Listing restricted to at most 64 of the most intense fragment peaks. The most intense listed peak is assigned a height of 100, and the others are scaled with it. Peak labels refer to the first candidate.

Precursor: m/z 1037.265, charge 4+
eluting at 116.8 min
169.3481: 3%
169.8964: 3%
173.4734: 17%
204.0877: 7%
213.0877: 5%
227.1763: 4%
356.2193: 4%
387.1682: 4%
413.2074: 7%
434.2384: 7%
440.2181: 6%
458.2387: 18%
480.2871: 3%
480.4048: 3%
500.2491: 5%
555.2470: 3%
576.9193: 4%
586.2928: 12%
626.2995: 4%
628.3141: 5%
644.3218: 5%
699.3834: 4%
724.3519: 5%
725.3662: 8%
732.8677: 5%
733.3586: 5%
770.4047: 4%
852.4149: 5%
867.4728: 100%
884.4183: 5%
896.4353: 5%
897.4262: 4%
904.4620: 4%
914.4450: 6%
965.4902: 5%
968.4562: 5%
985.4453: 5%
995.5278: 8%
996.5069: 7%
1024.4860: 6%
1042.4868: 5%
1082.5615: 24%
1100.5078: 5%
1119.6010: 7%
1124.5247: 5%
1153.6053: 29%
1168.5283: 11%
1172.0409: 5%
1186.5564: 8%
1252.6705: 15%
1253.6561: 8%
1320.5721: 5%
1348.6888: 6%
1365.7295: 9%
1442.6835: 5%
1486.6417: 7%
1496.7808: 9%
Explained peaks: y4 at 458.2387 | y5 at 586.2928 | y6 at 699.3834 | y7 at 770.4047 | y8 at 867.4728 | y8^2 at 434.2384 | y9 at 995.5278 | y10 at 1082.5615 | y11 at 1153.6053 | y12 at 1252.6705 | y13 at 1365.7295 | y14 at 1496.7808 | y39^4 at 996.5069 | b10 at 1042.4868 | b12 at 1186.5564 | y4-H2O at 440.2181 | b10-H2O at 1024.4860 | b12-H2O at 1168.5283 | internal DP at 213.0877 | internal PLSD at 413.2074
ID: YSLSYTAGAQGSPLSDPDVQITGNNIMLVASQPALQGPER
ID confidence: very likely
Modifications: none
Elemental formula: C179H285N49O62S
Calculated monoisotopic mass: 4145.0375 Da
Explained intensity: 60%
Bonds covered: 14 of 39
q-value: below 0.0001

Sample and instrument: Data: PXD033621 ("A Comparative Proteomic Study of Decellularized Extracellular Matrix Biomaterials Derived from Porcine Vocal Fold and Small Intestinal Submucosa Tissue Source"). Sample source (organism): Sus scrofa. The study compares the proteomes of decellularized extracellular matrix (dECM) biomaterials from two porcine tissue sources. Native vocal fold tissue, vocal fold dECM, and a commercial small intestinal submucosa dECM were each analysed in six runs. Conditions of this sample: material: vocal fold; treatment: decellularized. The enzyme used for digestion was trypsin. Source instrument: Orbitrap Fusion.